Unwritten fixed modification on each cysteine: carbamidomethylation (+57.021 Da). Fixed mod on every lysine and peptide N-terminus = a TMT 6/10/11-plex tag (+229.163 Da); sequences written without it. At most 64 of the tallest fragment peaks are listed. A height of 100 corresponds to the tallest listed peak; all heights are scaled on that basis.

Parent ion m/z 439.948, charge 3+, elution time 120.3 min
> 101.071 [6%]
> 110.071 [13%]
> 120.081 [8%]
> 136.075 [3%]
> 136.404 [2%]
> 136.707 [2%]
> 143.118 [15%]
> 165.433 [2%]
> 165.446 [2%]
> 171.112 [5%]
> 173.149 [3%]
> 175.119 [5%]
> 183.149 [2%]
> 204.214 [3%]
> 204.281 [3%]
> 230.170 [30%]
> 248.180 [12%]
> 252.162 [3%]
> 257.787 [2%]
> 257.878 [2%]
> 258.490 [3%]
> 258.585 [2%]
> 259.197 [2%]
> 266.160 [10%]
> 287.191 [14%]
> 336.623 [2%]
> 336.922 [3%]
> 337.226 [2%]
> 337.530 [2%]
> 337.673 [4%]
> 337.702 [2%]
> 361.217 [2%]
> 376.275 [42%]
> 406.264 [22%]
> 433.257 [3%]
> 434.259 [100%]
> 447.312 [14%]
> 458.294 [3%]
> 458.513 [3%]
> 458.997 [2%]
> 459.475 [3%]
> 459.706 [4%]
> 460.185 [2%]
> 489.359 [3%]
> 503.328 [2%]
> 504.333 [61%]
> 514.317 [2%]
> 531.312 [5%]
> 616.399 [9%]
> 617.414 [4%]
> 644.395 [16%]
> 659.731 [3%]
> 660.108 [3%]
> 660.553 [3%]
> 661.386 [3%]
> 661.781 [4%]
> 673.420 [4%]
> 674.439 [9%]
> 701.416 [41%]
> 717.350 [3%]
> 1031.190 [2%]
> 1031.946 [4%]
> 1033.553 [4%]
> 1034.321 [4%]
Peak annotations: {"Imm-F": 120.081, "int LG-CO": 143.118, "int LG": 171.112, "whole tag": 230.170, "a1": 259.197, "b1": 287.191, "y1": 376.275, "a2": 406.264, "b2": 434.259, "y2": 447.312, "y3": 504.333, "b3": 531.312, "a4": 616.399, "y4": 617.414, "b4": 644.395, "a5": 673.420, "y5": 674.439, "b5": 701.416}
Assignment: GFPLGLGAK
Probability correct: 99%
PTMs: only the fixed ones
Calculated mass: 1316.8222 Da
Matched intensity: 72%
Bond coverage: 8 of 8
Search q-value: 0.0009
Protein's organism: Mus musculus
Order not shown by the fragments: none

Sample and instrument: Sample from Mus musculus. The sample: material: primary lung fibroblasts; tmt channels: control, hypoosmotic, hyperosmotic, low temperature, high temperature (duplicates) mixed in one run. Enzyme used for proteolysis: trypsin. Which instrument and fragmentation? Q Exactive and HCD.